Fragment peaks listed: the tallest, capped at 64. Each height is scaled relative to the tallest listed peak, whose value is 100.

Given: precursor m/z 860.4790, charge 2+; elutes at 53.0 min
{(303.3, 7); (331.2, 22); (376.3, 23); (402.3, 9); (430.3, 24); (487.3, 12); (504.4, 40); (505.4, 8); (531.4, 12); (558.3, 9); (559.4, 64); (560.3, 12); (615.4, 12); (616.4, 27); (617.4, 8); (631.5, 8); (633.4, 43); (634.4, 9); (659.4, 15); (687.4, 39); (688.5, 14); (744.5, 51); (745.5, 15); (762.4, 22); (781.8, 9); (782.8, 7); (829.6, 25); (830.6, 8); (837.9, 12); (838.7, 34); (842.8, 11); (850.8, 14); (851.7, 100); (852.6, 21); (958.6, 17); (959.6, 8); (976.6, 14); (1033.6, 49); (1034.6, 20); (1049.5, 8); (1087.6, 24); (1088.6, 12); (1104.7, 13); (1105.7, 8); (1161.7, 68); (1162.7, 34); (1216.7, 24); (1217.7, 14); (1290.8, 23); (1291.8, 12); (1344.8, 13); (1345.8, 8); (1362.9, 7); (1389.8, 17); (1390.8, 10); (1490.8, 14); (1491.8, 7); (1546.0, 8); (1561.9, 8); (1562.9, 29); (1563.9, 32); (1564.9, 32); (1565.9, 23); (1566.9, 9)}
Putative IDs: {"(tmt)-TVEGAGLTEEQK(tmt)": "secure"}
Modified residues: a TMT 6/10/11-plex tag on the N-terminus and a TMT 6/10/11-plex tag on K12
Elemental formula: C68[13C]8H128N16[15N]2O26
Precursor mass error: -1.3 ppm
Intensity explained: 73%
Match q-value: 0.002
Source protein: Protein-glutamine gamma-glutamyltransferase 2 (TGM2, P21980)
Cleavage: one end was not made by the enzyme
Ion assignments: 303.3 a(1) | 331.2 b(1) | 376.3 y(1) | 402.3 a(2) | 430.3 b(2) | 487.3 y(2)-NH3 | 504.4 y(2) | 505.4 y(2) isotope | 531.4 a(3) | 559.4 b(3) | 560.3 b(3) isotope | 615.4 y(3)-H2O | 616.4 b(4) | 617.4 b(4) isotope | 633.4 y(3) | 634.4 y(3) isotope | 659.4 a(5) | 687.4 b(5) | 688.5 b(5) isotope | 744.5 b(6) | 762.4 y(4) | 851.7 precursor-H2O^2+ | 958.6 b(8) | 976.6 y(6) | 1033.6 y(7) | 1034.6 y(7) isotope | 1087.6 b(9) | 1088.6 b(9) isotope | 1104.7 y(8) | 1105.7 y(8) isotope | 1161.7 y(9) | 1162.7 y(9) isotope | 1216.7 b(10) | 1217.7 b(10) isotope | 1290.8 y(10) | 1291.8 y(10) isotope | 1344.8 b(11) | 1345.8 b(11) isotope | 1389.8 y(11) | 1390.8 y(11) isotope

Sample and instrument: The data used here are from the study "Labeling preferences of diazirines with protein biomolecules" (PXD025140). The material is from Homo sapiens. The proteins underwent trypsin digestion. Measured on Orbitrap Fusion (CID). Fragment masses are of low resolution, good to about 0.5 m/z.